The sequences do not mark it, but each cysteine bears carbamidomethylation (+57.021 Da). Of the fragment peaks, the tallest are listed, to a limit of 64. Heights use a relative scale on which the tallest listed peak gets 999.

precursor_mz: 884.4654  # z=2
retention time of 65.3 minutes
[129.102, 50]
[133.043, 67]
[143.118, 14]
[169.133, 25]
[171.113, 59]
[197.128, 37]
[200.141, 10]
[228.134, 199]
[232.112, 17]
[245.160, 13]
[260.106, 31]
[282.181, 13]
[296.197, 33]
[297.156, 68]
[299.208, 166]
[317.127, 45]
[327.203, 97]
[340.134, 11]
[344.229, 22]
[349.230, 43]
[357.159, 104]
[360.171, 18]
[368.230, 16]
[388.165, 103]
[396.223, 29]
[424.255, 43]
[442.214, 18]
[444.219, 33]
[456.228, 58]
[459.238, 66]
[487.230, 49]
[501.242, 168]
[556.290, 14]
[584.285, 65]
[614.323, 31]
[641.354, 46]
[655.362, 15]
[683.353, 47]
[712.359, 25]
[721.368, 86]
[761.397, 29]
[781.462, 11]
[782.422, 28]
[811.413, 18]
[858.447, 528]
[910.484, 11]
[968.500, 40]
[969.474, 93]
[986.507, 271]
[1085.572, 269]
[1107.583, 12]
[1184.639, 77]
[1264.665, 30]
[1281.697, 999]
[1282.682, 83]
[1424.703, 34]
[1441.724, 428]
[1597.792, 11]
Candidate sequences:
#1 VAGVCPVVQPFIGPGDR (secure, 99%)
Mods: only the fixed ones | Theoretical neutral mass: 1766.9138 Da | Error: +1.4 ppm | Bonds covered: 12 of 16 | Residues the ladder does not order: V1-A2, P14-R17
Annotated peaks: [(133.043, "Imm-C(cam)"), (143.118, "a2"), (169.133, "internal PV-CO"), (171.113, "b2"), (197.128, "internal PV"), (200.141, "a3"), (228.134, "b3"), (232.112, "internal VC-CO"), (260.106, "internal VC"), (296.197, "internal PVV"), (299.208, "a4"), (317.127, "internal GVC"), (327.203, "b4"), (357.159, "internal VCP"), (388.165, "internal AGVC"), (424.255, "internal PVVQ"), (444.219, "y4"), (456.228, "internal VCPV"), (459.238, "a5"), (487.230, "b5"), (501.242, "y5"), (556.290, "a6"), (584.285, "b6"), (614.323, "y6"), (641.354, "y12 2+"), (655.362, "a7"), (683.353, "b7"), (712.359, "y13-H2O 2+"), (721.368, "y13 2+"), (761.397, "y7"), (782.422, "b8"), (858.447, "y8"), (910.484, "b9"), (968.500, "y9-H2O"), (969.474, "y9-NH3"), (986.507, "y9"), (1085.572, "y10"), (1184.639, "y11"), (1264.665, "y12-NH3"), (1281.697, "y12"), (1424.703, "y13-NH3"), (1441.724, "y13")]

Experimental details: Species of origin: Sordaria macrospora. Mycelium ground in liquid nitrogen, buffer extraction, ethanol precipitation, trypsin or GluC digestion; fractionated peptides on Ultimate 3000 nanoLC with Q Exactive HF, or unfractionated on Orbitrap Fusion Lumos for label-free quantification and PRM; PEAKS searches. Recorded for this sample: strain: R19027 (wild type); genotype: wild type; genome: PRJNA391581; material: mycelium; time: 7 days; medium: BMM liquid medium; method: trypsin digestion, pH 8. Proteins were digested with trypsin.